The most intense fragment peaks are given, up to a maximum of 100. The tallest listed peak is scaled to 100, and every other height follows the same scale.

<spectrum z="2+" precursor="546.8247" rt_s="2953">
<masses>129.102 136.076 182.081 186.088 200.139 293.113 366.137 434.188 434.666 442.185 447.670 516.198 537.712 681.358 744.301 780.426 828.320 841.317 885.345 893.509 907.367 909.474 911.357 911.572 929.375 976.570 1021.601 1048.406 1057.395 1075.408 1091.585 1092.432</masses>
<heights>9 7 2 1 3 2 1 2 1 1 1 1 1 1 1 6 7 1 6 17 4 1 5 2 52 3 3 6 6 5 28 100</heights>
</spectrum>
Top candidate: AKIVRLTEY
Reliability: 90%
Alternatives: none in contention
Mods: none; Formula: C50H85N13O14; Calculated monoisotopic mass: 1091.6339 Da; Cleavages seen: 5 of 8; Order taken from the database: R5-E8
Marked peaks: 136.076: imm(Y); 182.081: y1; 200.139: b2; 293.113: y2-H2O; 681.358: y5; 780.426: y6; 893.509: y7; 911.572: b8; 1021.601: y8

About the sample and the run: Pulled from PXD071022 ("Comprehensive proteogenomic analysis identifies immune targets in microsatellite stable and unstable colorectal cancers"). Biological source: Homo sapiens. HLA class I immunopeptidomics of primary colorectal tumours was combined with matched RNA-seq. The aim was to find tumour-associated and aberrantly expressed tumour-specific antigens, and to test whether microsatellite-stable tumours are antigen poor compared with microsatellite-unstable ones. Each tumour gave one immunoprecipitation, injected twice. The sample: material: primary tumor tissue (colon); clinical group: colorectal adenocarcinoma; extract: HLA class I peptides (W6/32 immunoprecipitation). Undigested sample; no protease applied. The mass spectrometer was Orbitrap Ascend.